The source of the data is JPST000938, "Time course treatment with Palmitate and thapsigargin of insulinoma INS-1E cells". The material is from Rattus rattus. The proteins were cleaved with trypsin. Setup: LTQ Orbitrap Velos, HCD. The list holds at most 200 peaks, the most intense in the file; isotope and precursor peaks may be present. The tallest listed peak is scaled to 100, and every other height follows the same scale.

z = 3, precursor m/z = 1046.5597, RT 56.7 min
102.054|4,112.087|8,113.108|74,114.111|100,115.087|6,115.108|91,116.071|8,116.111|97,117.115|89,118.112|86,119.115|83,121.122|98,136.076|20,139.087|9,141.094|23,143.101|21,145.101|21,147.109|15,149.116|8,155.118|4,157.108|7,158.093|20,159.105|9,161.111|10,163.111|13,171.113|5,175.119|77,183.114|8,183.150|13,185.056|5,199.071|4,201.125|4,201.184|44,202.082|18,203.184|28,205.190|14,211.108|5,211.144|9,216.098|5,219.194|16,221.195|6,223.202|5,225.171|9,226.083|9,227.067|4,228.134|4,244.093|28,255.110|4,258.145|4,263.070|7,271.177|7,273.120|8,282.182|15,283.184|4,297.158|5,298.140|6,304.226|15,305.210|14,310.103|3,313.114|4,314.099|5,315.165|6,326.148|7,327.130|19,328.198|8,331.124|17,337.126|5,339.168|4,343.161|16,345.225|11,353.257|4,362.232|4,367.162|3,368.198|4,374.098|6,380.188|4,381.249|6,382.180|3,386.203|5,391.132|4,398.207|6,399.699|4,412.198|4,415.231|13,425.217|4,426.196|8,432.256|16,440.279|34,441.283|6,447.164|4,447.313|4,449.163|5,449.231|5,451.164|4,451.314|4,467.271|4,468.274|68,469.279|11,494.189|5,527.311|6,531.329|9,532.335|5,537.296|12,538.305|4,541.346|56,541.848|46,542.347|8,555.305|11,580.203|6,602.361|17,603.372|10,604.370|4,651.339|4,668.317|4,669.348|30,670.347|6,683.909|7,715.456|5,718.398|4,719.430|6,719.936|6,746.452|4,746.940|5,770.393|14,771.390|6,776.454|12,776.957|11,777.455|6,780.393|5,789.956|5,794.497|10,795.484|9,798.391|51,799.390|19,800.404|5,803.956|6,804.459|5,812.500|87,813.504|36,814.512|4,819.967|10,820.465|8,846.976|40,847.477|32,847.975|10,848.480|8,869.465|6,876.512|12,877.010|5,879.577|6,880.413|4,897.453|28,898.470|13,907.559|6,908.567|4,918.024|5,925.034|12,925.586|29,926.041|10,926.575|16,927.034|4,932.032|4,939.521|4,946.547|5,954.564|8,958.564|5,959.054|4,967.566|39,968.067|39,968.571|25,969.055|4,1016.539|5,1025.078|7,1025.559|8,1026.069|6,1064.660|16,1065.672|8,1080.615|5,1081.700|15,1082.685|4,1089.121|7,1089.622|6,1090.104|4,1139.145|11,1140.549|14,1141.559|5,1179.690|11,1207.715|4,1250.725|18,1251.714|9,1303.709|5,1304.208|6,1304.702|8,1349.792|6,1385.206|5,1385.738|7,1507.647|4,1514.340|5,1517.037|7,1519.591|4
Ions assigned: 102.054 imm. E, 112.087 imm. R-NH3, 113.108 tag reporter, 114.111 tag reporter, 115.108 tag reporter, 116.111 tag reporter, 117.115 tag reporter, 118.112 tag reporter, 119.115 tag reporter, 121.122 tag reporter, 136.076 imm. Y, 157.108 y1-H2O, 158.093 y1-NH3, 171.113 int. AV, 175.119 y1, 183.114 int. LS-H2O, 183.150 int. IP-CO, 201.125 int. LS, 202.082 int. SN, 211.144 int. IP, 216.098 int. NE-CO, 226.083 int. NE-H2O, 228.134 int. VQ, 244.093 int. NE, 255.110 int. SNA-H2O, 258.145 int. AVS, 263.070 int. DM(+15.99), 271.177 y2-NH3, 273.120 int. SNA, 282.182 int. PIA, 283.184 int. PIA iso1, 297.158 int. LSN-H2O, 305.210 intact tag, 313.114 int. SNE-H2O, 315.165 int. LSN, 328.198 y3-NH3, 331.124 int. SNE, 343.161 int. NEV, 345.225 y3, 381.249 int. PIAV, 386.203 int. LSNA, 391.132 int. QDM(+15.99), 415.231 y4-NH3, 432.256 y4, 440.279 a1, 441.283 a1 iso1, 468.274 b1, 469.279 b1 iso1, 527.311 a2, 531.329 y5, 532.335 y5 iso1, 537.296 b2-H2O, 538.305 b2-H2O iso1, 541.346 y10++, 541.848 y10++ iso1, 542.347 y10++ iso2, 555.305 b2, 602.361 y6, 603.372 y6 iso1, 604.370 y6 iso2, 651.339 b3-H2O, 669.348 b3, 670.347 b3 iso1, 683.909 y13++, 715.456 y7, 719.430 y14++, 719.936 y14++ iso1, 770.393 a4, 771.390 a4 iso1, 776.454 y15++, 776.957 y15++ iso1, 777.455 y15++ iso2, 780.393 b4-H2O, 794.497 y8-H2O, 795.484 y8-NH3, 798.391 b4, 799.390 b4 iso1, 800.404 b4 iso2, 812.500 y8, 813.504 y8 iso1, 814.512 y8 iso2, 819.967 y16++, 820.465 y16++ iso1, 869.465 a5, 876.512 y17++, 877.010 y17++ iso1, 897.453 b5, 898.470 b5 iso1, 907.559 y9-H2O, 908.567 y9-H2O iso1, 925.586 y9, 926.575 y9 iso1, 1064.660 y10-NH3, 1065.672 y10-NH3 iso1, 1081.700 y10, 1082.685 y10 iso1, 1140.549 b7, 1141.559 b7 iso1, 1179.690 y11-NH3, 1250.725 y12-NH3, 1251.714 y12-NH3 iso1, 1349.792 y13-NH3
Proposed sequence: (+304.21)-YSNEVQDM(+15.99)VLSNAVADRIPIAVSGIR
Chance of being right: 99%
Mods: an iTRAQ 8-plex tag on the N-terminus and oxidation on M8
Molecular formula: C128[13C]7H225N38[15N]O44S
Bond coverage: 20 of 25
Measured neutral mass: 3136.657 Da